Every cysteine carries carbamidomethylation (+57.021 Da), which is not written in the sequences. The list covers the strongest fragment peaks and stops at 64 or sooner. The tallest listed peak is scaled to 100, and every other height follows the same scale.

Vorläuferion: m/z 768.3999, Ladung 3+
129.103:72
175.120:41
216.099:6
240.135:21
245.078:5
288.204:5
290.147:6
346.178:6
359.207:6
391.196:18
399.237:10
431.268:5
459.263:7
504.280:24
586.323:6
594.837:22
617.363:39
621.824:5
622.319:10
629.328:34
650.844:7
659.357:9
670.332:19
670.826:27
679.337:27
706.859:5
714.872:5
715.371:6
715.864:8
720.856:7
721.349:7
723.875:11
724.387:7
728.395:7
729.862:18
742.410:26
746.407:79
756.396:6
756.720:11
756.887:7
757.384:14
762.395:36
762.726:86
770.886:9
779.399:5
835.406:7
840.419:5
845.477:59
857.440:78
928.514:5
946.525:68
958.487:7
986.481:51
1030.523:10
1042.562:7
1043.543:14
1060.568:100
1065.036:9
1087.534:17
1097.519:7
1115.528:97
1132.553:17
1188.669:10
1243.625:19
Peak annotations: {"1060.568": "y_9", "1115.528": "b_9", "762.726": "precursor-NH3(3+)", "746.407": "y_6", "857.440": "b_7", "946.525": "y_8", "845.477": "y_7", "986.481": "b_8", "175.120": "y_1", "617.363": "y_5", "762.395": "precursor-H2O(3+)", "629.328": "b_5", "670.826": "b_11-NH3(2+)", "679.337": "b_11(2+)", "742.410": "b_6", "504.280": "y_4", "594.837": "y_10(2+)", "1243.625": "b_10", "670.332": "b_11-H2O(2+)", "391.196": "y_3", "729.862": "b_12(2+)", "1087.534": "a_9", "1043.543": "y_9-NH3", "723.875": "y_12(2+)", "622.319": "b_10(2+)", "399.237": "b_3", "1188.669": "y_10", "659.357": "y_11(2+)", "770.886": "b_13-NH3(2+)", "1065.036": "b_18(2+)", "835.406": "b_14-NH3(2+)", "721.349": "b_12-NH3(2+)", "958.487": "a_8", "1097.519": "b_9-H2O", "720.856": "b_12-H2O(2+)", "1042.562": "y_9-H2O", "728.395": "y_6-H2O", "650.844": "y_11-NH3(2+)", "715.371": "y_12-NH3(2+)", "290.147": "y_2", "216.099": "int. NT", "586.323": "y_10-NH3(2+)", "928.514": "y_8-H2O", "840.419": "b_7-NH3", "714.872": "y_12-H2O(2+)", "245.078": "int. DE", "779.399": "b_13(2+)"}
Best hit: RLETELDEEKNTVELLTDR
Est. probability: 0.99
Formula: C96H163N27O38
Theoretical neutral mass: 2302.1652 Da
From protein: Cingulin (CGN, Q9P2M7)
Residues: 973-991
Organism: Homo sapiens
Precursor neutral mass: 2302.178 Da

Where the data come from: In terms of species, the sample is from Homo sapiens. The spectra were recorded with HCD fragmentation.